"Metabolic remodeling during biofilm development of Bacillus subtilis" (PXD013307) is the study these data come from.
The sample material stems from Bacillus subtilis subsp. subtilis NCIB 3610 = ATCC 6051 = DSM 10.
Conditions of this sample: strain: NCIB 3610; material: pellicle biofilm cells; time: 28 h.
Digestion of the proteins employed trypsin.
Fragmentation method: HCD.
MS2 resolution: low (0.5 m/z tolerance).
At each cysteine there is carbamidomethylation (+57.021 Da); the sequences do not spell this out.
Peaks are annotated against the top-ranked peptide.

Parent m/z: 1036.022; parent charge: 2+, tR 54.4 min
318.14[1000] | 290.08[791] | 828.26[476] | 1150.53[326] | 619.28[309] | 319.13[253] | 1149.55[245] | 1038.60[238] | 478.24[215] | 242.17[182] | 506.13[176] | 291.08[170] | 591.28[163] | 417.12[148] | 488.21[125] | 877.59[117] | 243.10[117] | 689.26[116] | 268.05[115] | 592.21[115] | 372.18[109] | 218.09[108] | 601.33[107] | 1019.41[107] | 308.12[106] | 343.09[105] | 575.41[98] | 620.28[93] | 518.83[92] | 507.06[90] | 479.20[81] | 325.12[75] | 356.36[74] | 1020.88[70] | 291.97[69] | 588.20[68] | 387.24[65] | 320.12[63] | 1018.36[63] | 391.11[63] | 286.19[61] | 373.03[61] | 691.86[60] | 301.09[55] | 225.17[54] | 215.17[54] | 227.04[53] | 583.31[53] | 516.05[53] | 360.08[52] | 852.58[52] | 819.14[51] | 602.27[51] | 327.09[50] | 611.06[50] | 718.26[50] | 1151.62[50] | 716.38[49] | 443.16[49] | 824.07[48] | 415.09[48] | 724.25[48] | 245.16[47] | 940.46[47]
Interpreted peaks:
290.08,a2
318.14,b2
387.24,y3
417.12,b3
518.83,y9++
575.41,y10++
588.20,y5
689.26,y6
828.26,y15++
852.58,y7
877.59,y16++
1019.41,y9-NH3
1149.55,y10
Candidate: WMVPTSGYLPSYTSNLVR
Estimated probability: 90%
Theoretical neutral mass: 2070.0244 Da; Cleavages seen: 8 of 17; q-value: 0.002; Source protein: Putative major teichoic acid biosynthesis protein C (tagC, P27622); Position in protein: 336-353; Organism: Bacillus subtilis; Precursor neutral mass: 2070.029 Da